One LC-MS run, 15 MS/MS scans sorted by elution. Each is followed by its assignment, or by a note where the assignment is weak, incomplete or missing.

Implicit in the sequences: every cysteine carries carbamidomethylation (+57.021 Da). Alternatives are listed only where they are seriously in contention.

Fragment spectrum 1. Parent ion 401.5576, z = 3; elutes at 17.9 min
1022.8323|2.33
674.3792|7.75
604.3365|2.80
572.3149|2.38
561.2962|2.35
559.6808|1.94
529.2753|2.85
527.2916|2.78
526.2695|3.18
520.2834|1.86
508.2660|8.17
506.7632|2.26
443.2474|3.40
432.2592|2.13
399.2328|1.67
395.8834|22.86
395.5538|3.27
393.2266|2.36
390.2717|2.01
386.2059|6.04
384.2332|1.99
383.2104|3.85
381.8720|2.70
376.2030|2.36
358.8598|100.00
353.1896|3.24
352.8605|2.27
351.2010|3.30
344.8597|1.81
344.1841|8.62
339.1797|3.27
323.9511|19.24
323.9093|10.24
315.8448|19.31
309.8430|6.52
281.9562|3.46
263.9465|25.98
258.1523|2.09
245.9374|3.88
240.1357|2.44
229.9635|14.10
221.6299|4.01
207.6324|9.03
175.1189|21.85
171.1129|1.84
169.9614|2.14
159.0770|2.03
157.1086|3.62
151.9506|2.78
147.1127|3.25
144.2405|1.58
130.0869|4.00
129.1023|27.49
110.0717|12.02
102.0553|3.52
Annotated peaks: 102.0553 immonium E | 157.1086 b_2^2 | 175.1189 y_1 | 207.6324 b_3^2 | 344.1841 b_6^2 | 386.2059 y_7-H2O^2 | 395.5538 p-H2O^3 | 395.8834 p-NH3^3 | 399.2328 y_3-H2O
Best hit: RRTSADVEIR [low, 55%]; else VAGMLGLREEK [very low, 10%]

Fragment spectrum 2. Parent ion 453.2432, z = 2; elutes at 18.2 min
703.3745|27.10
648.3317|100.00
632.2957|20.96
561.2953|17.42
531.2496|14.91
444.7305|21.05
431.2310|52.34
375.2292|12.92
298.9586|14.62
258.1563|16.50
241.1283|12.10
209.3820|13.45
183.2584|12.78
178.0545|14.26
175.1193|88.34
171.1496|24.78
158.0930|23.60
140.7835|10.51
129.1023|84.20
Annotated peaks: 158.0930 y_1-NH3 | 175.1193 y_1 | 241.1283 b_2-NH3 | 258.1563 b_2 | 375.2292 y_3 | 444.7305 p-NH3^2 | 531.2496 b_5 | 561.2953 y_5 | 632.2957 b_6 | 648.3317 y_6
Best hit: TRSGETVR [high, 99%]
Organism: Homo sapiens

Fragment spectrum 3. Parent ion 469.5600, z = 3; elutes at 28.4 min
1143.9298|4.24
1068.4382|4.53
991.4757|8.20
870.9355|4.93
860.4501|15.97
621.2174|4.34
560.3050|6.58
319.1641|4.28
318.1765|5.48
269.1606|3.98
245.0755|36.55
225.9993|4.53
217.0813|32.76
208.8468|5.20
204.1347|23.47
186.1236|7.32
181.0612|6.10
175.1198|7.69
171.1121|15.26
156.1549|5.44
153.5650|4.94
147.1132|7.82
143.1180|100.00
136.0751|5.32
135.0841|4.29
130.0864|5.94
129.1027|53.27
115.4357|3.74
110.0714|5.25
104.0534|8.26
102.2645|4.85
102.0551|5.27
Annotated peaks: -
Best hit: not identified

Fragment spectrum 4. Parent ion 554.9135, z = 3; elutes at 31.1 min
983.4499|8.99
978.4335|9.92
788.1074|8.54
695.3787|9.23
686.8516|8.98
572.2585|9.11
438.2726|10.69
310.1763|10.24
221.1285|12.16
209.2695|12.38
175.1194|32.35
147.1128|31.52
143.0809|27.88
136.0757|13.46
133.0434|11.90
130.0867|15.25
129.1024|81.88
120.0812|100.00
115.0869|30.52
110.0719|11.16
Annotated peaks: -
Best hit: none found

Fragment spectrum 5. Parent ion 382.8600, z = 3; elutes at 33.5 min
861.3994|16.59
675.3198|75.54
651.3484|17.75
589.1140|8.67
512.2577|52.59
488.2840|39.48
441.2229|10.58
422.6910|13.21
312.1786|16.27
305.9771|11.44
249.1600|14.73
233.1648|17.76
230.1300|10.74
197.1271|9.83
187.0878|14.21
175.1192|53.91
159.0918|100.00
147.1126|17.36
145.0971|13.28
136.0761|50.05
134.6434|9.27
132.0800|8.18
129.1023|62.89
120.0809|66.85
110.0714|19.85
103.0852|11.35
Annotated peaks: 110.0714 immonium H | 136.0761 immonium Y | 159.0918 immonium W | 175.1192 y_1 | 197.1271 b_2-H2O | 312.1786 y_2 | 422.6910 y_6-NH3^2 | 441.2229 y_3 | 512.2577 y_4 | 675.3198 y_5 | 861.3994 y_6
Best hit: ITAWYAEHR [fairly high, 95%]
Organism: Homo sapiens

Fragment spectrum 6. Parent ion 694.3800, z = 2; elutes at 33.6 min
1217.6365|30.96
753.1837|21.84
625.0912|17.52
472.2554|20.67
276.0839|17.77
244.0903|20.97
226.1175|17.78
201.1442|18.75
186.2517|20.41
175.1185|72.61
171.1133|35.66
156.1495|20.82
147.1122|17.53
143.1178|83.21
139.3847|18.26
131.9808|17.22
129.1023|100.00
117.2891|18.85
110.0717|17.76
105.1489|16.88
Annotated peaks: -
Best hit: not identified

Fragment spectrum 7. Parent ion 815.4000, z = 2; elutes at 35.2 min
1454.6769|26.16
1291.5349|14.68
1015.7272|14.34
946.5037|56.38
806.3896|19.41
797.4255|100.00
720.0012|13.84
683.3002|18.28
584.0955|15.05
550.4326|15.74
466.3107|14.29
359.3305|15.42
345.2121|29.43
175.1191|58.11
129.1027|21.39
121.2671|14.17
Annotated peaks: -
Best hit: unassigned

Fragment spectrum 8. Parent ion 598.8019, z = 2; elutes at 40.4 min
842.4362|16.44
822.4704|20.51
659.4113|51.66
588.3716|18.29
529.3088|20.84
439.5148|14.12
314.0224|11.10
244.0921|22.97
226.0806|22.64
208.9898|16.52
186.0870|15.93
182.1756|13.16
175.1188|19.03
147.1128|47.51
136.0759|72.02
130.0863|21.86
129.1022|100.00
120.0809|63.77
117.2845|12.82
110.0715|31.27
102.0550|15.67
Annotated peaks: 102.0550 a_1 | 129.1022 y_1-H2O | 130.0863 y_1-NH3 | 136.0759 immonium Y | 147.1128 y_1 | 226.0806 b_2-H2O | 244.0921 b_2 | 588.3716 y_5 | 659.4113 y_6 | 822.4704 y_7
Best hit: ENMYAVQTLK [fairly high, 95%]
Organism: Homo sapiens

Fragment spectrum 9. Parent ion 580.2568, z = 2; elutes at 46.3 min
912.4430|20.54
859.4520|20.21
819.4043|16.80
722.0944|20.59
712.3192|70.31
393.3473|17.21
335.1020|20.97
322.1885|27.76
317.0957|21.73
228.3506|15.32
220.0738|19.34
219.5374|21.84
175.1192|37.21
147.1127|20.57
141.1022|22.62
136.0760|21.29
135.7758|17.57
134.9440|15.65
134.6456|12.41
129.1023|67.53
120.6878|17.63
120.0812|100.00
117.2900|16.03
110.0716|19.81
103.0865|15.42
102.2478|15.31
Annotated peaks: 120.0812 immonium F | 175.1192 y_1 | 220.0738 a_2 | 317.0957 b_3-H2O | 335.1020 b_3 | 712.3192 y_5 | 912.4430 y_7
Best hit: CSSIFMMQR [medium, 70%]

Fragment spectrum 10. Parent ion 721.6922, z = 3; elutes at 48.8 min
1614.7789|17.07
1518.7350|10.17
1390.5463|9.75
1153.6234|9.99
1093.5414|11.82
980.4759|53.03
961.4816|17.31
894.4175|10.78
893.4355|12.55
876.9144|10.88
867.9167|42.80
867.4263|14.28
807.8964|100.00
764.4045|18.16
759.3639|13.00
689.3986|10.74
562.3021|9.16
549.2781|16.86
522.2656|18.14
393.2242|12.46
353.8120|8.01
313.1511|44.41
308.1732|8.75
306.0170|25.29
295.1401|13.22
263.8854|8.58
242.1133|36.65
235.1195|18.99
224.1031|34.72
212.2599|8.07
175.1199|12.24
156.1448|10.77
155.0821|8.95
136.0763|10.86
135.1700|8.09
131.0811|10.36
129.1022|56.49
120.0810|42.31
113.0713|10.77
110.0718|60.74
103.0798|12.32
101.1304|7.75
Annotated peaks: -
Best hit: not identified

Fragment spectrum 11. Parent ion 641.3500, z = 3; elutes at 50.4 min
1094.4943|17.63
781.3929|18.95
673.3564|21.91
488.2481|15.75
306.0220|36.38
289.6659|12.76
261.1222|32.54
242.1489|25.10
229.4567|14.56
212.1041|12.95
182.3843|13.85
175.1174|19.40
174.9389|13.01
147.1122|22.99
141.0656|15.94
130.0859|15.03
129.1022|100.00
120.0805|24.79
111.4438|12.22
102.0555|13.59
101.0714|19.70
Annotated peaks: -
Best hit: unknown

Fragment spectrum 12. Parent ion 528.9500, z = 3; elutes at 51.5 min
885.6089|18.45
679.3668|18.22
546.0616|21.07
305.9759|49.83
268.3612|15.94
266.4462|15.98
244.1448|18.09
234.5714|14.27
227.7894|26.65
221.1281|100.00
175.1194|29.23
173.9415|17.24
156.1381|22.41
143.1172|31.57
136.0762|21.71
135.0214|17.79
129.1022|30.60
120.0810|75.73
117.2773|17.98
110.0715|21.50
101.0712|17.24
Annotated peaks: -
Best hit: no confident match

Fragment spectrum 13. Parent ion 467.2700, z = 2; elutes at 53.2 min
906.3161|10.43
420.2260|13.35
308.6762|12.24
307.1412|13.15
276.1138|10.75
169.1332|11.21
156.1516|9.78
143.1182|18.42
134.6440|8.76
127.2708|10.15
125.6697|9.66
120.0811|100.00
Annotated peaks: 307.1412 y_2 | 420.2260 y_3
Best hit: RIMIICK [low, 45%]

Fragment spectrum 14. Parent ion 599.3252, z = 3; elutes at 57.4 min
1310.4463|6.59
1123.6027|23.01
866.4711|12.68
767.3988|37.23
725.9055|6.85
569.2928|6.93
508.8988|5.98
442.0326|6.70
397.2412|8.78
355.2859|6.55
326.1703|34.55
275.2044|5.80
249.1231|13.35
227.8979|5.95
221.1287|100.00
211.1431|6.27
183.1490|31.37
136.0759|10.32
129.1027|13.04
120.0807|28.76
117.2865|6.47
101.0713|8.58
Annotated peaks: 101.0713 immonium Q | 120.0807 immonium F | 129.1027 y_1-H2O | 136.0759 immonium Y | 183.1490 int PL-CO | 211.1431 int PL | 221.1287 a_2 | 249.1231 b_2 | 275.2044 y_2 | 326.1703 int PLD | 569.2928 int PLDVGS | 725.9055 y_14^2 | 767.3988 y_7 | 866.4711 y_8 | 1123.6027 y_11
Best hit: TFPLDVGSIVGYSGQKK [fairly high, 90%]
Organism: Homo sapiens

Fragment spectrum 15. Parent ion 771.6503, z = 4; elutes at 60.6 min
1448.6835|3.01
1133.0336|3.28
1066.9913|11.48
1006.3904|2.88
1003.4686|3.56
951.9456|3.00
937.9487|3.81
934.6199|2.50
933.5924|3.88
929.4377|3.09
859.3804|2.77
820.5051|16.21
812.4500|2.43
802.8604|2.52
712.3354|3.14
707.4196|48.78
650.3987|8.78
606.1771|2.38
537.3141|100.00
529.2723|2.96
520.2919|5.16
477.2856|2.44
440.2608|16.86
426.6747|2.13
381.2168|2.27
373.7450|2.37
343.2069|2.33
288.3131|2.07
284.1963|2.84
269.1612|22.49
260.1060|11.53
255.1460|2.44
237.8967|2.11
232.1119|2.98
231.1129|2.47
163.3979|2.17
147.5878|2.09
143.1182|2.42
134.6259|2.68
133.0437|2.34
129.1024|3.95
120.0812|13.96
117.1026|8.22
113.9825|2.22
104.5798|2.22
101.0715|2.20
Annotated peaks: 101.0715 immonium Q | 120.0812 immonium F | 133.0437 immonium C(cam) | 232.1119 a_2 | 255.1460 y_2-NH3 | 260.1060 b_2 | 269.1612 y_5^2 | 284.1963 int LLG | 343.2069 y_3 | 440.2608 y_4 | 520.2919 y_5-NH3 | 537.3141 y_5 | 650.3987 y_6 | 707.4196 y_7 | 802.8604 b_14^2 | 820.5051 y_8 | 859.3804 b_7 | 933.5924 y_9 | 951.9456 b_17^2 | 1066.9913 b_19-H2O^2
Best hit: VCQGEREM[Oxidation]AGDNKLLGQFTLIGIPPAPR [fairly high, 90%]
Organism: Homo sapiens

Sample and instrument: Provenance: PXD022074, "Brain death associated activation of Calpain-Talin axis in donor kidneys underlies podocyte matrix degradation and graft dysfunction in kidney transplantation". The sample is from Homo sapiens. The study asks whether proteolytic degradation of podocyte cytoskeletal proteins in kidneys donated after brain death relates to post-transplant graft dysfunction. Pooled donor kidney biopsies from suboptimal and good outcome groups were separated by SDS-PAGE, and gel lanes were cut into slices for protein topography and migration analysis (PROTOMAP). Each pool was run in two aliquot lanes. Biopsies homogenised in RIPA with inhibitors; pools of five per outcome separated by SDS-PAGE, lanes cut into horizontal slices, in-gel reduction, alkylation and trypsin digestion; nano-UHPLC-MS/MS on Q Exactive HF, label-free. Peptides were generated by digestion with trypsin. Data acquired on Q Exactive HF.